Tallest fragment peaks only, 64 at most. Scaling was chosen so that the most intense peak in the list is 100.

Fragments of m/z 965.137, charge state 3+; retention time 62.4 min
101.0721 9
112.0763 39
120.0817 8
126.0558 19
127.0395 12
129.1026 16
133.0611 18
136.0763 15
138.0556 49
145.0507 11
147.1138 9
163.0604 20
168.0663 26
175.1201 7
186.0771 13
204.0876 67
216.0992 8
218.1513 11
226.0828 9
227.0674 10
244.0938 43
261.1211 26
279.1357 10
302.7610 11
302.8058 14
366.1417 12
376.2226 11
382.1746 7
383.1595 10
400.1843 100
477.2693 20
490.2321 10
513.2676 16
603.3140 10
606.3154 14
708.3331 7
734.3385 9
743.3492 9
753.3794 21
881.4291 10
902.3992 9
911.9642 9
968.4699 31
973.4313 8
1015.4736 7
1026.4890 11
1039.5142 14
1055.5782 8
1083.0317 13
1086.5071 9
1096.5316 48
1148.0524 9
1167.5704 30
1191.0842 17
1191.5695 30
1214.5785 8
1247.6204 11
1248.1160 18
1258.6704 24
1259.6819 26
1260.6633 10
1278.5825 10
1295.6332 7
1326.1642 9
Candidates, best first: {"DQK(+27.99)LSELDDRADALQAGASQFETSAAK": "good, 90%"}
PTMs: formylation on K3
Chemical formula: C120H193N35O48
Cleavages seen: 18 of 26
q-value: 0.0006
Observed mass: 2892.389 Da
Order taken from the database: D1-Q2, S5-E6, D8-A13, S24-A25
Annotation: 400.18 (b3) | 1096.53 (y11) | 244.09 (b2) | 968.47 (y9) | 1167.57 (y12) | 753.38 (y7) | 477.27 (y5) | 1248.12 (y24 2+ 13C) | 1191.08 (y23 2+) | 129.10 (y1-H2O) | 513.27 (b4) | 606.32 (y6) | 1039.51 (y10) | 1083.03 (y21 2+) | 376.22 (y4) | 218.15 (y2) | 1247.62 (y24 2+) | 1026.49 (y20 2+) | 227.07 (b2-NH3) | 881.43 (y8) | 383.16 (b3-NH3) | 734.34 (b13-H2O 2+) | 743.35 (b13 2+) | 226.08 (b2-H2O) | 147.11 (y1) | 101.07 (imm Q) | 216.10 (a2) | 120.08 (imm F) | 1295.63 (y13) | 382.17 (b3-H2O)

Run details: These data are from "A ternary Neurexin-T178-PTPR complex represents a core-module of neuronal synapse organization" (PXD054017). The study covers Mus musculus and Rattus norvegicus. Protein cleavage by trypsin. The peptide ions were fragmented by HCD.